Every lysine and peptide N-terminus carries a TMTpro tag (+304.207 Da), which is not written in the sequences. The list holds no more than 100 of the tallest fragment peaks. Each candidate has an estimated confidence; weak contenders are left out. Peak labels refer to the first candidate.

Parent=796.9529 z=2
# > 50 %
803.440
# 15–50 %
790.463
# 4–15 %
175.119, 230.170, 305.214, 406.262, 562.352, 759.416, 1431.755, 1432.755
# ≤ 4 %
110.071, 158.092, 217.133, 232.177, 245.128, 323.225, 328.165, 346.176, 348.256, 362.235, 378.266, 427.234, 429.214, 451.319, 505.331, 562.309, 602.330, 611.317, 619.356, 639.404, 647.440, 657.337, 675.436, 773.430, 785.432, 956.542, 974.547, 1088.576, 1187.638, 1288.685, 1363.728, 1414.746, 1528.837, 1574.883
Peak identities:
y1 +R: 175.12
y5: 619.36
y7 +PS: 803.44
y10 +GID: 1088.58
y11 +V: 1187.64
b1 +T: 406.26
b2 +V: 505.33
b3 +G: 562.35
b4 +I: 675.44
b5 +D: 790.46
b7 +PS: 974.55
y1-NH3: 158.09
y5-NH3: 602.33
y7-H2O: 785.43
b7-H2O: 956.54
a1: 378.27
a4: 647.44
PF-CO internal: 217.13
PF internal: 245.13
PFT-H2O internal: 328.17
PFT internal: 346.18
PSPF internal: 429.21
intact tag: 305.21
Sequences that fit:
1) TVGIDPSPFTVR, high
Modifications: only the fixed ones; Formula: C66[13C]7H118N16[15N]2O21; Monoisotopic mass: 1591.8894 Da; Error: +1.1 ppm; Bond coverage: 7 of 11; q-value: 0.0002; Measured neutral mass: 1591.891 Da; Order taken from the database: P6-S7, P8-V11

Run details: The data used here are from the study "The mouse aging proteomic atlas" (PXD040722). Sample: Mus musculus. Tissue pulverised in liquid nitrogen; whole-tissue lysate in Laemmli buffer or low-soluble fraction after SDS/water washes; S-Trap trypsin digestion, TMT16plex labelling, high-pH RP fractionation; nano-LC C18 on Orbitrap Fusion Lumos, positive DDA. Sample details: strain: C57BL/6J; genotype: wild type; mixed in run: ages 6, 15, 24 and 30 months. Cleaved with trypsin. The mass spectrometer used for acquisition was Orbitrap Fusion Lumos.